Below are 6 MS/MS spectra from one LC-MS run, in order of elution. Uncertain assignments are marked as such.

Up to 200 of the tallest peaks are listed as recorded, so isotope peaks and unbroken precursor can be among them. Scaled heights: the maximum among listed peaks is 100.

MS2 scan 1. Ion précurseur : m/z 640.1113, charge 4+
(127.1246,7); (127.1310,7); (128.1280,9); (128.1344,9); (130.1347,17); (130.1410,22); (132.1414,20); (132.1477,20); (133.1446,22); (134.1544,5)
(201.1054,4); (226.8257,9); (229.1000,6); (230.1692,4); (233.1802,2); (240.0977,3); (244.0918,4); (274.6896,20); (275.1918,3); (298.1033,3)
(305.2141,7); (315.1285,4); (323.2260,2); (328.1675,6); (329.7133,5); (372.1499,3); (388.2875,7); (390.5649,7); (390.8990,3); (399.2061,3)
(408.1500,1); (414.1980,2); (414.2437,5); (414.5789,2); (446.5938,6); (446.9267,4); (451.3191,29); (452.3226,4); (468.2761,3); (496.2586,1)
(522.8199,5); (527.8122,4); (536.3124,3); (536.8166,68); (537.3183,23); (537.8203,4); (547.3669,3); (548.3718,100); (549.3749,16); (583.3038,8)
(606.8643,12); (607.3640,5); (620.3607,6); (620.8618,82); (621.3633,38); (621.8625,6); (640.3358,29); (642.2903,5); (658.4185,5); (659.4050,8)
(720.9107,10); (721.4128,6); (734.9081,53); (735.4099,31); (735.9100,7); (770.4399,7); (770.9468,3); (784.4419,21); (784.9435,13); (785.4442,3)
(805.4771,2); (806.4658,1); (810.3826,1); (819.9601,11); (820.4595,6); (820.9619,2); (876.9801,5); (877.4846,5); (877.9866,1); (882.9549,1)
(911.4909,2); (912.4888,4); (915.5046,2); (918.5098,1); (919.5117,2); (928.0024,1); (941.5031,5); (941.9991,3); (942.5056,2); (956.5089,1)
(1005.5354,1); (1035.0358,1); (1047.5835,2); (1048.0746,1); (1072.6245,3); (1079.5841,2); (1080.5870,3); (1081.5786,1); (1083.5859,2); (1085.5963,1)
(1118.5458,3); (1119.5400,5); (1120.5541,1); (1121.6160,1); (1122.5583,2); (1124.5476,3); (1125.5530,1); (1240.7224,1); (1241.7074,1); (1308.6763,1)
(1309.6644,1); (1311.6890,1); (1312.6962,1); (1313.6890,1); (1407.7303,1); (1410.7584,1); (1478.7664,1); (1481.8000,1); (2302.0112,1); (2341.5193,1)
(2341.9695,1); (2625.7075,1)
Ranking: {"(tmtpro)-DNFK(tmtpro)PEAVWGADAPK(tmtpro)": "possible"}
Precursor neutral mass: 2556.416 Da
Annotation:
- 127.1246: reporter
- 127.1310: reporter
- 128.1280: reporter
- 128.1344: reporter
- 130.1347: reporter
- 130.1410: reporter
- 132.1414: reporter
- 132.1477: reporter
- 133.1446: reporter
- 134.1544: reporter
- 244.0918: internal-GAD
- 274.6896: y2^2
- 275.1918: y2^2 iso1
- 305.2141: whole tag
- 315.1285: internal-GADA
- 451.3191: y1
- 452.3226: y1 iso1
- 548.3718: y2
- 549.3749: y2 iso1
- 659.4050: internal-K(tmtpro)PE
- 805.4771: y5
- 876.9801: b10^2
- 877.4846: b10^2 iso1
- 877.9866: b10^2 iso2
- 1005.5354: b13^2

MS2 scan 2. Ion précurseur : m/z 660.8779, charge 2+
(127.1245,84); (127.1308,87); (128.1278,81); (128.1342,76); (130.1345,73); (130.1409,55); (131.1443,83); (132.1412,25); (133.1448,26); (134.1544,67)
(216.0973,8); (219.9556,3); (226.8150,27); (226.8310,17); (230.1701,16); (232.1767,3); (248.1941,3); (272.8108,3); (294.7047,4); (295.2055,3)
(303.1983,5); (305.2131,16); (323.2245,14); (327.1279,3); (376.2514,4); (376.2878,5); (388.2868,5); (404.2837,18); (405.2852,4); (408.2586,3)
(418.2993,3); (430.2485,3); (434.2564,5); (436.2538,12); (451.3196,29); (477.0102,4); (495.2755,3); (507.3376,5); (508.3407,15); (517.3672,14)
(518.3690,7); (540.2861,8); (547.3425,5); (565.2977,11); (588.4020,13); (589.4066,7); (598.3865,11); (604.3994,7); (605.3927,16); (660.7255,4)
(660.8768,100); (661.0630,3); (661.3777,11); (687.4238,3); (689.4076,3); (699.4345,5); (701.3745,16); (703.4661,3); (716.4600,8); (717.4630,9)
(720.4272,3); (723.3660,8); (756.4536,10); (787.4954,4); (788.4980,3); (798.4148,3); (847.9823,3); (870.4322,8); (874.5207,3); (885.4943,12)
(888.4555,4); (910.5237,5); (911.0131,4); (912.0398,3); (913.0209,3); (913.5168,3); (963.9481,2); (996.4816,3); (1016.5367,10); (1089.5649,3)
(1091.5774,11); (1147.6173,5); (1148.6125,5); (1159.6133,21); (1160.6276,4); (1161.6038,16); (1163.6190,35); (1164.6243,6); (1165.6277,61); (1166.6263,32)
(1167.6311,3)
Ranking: no confident match
Precursor neutral mass: 1319.741 Da

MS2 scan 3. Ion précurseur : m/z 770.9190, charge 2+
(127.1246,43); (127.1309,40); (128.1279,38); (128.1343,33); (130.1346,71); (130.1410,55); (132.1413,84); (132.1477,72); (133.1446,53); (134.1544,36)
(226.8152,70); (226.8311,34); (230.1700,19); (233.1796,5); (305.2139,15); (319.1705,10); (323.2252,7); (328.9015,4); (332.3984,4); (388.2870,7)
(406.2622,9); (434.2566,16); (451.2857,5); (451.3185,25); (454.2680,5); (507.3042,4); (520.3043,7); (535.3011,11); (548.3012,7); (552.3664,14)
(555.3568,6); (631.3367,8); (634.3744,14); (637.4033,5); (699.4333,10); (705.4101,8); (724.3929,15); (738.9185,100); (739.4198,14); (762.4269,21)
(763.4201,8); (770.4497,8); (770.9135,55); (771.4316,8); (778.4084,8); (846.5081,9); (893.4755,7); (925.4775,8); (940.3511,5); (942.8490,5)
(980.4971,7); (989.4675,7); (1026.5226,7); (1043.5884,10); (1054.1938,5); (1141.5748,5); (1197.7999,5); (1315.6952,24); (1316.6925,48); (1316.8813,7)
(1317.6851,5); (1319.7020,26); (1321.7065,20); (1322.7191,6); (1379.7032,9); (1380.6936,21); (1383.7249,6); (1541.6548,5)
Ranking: {"(tmtpro)-ENM(ox)FFTK(tmtpro)": "probable"}
Mods: a TMTpro tag on the N-terminus, oxidation on M3 and a TMTpro tag on K7 | Monoisotopic mass: 1539.8252 Da | Bonds covered: 6 of 6 | Precursor neutral mass: 1539.823 Da | Residues whose order the peaks leave open: none
Annotation:
- 127.1246: reporter
- 127.1309: reporter
- 128.1279: reporter
- 128.1343: reporter
- 130.1346: reporter
- 130.1410: reporter
- 132.1413: reporter
- 132.1477: reporter
- 133.1446: reporter
- 134.1544: reporter
- 305.2139: whole tag
- 406.2622: a1
- 434.2566: b1
- 451.3185: y1
- 520.3043: a2
- 548.3012: b2
- 552.3664: y2
- 631.3367: b3-64
- 699.4333: y3
- 738.9185: parent-64^2
- 739.4198: parent-64^2 iso1
- 770.9135: parent^2
- 778.4084: b4-64
- 846.5081: y4
- 925.4775: b5-64
- 989.4675: b5
- 1026.5226: b6-64
- 1043.5884: y6-64

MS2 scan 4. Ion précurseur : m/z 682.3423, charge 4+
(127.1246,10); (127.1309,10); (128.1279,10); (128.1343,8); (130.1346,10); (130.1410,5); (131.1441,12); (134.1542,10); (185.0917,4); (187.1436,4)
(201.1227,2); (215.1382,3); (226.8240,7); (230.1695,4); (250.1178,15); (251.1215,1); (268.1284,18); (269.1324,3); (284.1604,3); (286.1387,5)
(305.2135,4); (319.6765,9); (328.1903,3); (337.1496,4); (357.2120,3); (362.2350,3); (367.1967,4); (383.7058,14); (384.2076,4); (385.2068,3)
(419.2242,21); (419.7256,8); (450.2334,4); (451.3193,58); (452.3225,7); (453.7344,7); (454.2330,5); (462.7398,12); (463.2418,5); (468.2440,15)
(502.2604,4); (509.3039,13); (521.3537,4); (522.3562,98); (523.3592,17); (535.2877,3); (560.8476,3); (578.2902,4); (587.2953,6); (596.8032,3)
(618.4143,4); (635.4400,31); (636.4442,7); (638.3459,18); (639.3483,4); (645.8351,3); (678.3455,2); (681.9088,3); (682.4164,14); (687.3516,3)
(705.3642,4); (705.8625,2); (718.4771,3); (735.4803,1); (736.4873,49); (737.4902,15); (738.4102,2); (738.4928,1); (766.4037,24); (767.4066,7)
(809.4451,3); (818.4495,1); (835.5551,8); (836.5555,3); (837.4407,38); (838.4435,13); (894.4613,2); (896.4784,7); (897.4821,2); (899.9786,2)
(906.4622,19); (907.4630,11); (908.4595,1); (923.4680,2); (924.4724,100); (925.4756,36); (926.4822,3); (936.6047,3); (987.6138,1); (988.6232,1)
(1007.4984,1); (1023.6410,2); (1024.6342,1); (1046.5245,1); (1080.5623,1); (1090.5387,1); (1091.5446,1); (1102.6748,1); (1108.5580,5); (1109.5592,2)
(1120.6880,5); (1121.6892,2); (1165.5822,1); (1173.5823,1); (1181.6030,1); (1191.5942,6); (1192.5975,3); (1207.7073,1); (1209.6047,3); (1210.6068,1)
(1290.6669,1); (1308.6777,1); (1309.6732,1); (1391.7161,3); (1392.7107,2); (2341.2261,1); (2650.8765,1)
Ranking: unassigned
Precursor neutral mass: 2725.340 Da
A peptide near this m/z would explain some peaks: (tmtpro)-GFEQASPSTVTLAK(tmtpro) (3+, m/z 682.06): y1 451.3193, b2 509.3039, y2 522.3562, y3 635.4400, b3 638.3459, y4 736.4873, b4 766.4037, y5 835.5551, b5 837.4407, b6 924.4724, y6 936.6047, y7 1023.6410, b8 1108.5580, y8 1120.6880, b9 1209.6047, b10 1308.6777

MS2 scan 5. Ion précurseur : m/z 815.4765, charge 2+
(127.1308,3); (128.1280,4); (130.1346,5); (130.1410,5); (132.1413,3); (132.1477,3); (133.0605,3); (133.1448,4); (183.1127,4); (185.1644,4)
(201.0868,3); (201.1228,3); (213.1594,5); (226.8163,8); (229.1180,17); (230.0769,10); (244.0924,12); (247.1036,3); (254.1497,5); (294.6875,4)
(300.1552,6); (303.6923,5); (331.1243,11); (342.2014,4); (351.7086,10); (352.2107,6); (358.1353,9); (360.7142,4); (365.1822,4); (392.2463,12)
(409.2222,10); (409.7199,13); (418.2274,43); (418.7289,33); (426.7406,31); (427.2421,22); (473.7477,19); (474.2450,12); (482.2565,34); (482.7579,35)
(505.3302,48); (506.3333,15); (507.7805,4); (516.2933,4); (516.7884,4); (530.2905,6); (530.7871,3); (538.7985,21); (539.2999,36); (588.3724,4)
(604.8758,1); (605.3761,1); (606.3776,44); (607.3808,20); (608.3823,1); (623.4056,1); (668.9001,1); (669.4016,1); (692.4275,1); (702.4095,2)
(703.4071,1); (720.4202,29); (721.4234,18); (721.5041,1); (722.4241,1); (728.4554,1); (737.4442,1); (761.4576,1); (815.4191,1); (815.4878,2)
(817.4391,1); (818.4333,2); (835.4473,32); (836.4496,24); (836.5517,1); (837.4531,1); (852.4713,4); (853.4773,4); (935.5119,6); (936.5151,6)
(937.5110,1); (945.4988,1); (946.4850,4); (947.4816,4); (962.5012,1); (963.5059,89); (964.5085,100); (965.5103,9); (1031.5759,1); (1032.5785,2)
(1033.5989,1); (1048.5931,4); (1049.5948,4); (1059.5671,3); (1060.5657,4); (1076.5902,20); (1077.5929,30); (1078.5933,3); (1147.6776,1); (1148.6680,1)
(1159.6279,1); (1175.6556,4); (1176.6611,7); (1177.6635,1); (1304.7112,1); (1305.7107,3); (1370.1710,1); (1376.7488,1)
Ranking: no reliable match
Precursor neutral mass: 1628.938 Da

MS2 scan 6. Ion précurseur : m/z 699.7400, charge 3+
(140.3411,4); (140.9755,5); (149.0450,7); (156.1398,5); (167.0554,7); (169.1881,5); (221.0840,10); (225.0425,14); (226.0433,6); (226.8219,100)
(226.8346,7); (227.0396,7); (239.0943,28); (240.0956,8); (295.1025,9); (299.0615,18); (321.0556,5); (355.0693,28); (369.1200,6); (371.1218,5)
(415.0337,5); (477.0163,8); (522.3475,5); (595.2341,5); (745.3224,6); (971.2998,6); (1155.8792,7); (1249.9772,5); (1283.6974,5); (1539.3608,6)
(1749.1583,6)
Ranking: unidentified
Precursor neutral mass: 2096.198 Da

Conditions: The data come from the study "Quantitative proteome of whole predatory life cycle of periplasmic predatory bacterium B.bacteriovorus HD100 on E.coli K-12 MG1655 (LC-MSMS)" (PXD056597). Organism(s): Bdellovibrio bacteriovorus HD100. Sample details: strain: HD100 and K-12 MG1655; material: cell pellet; genotype: wild type; medium: Ca/HEPES buffer. Proteolysis was carried out with trypsin. The instrument in this experiment was Orbitrap Fusion Lumos.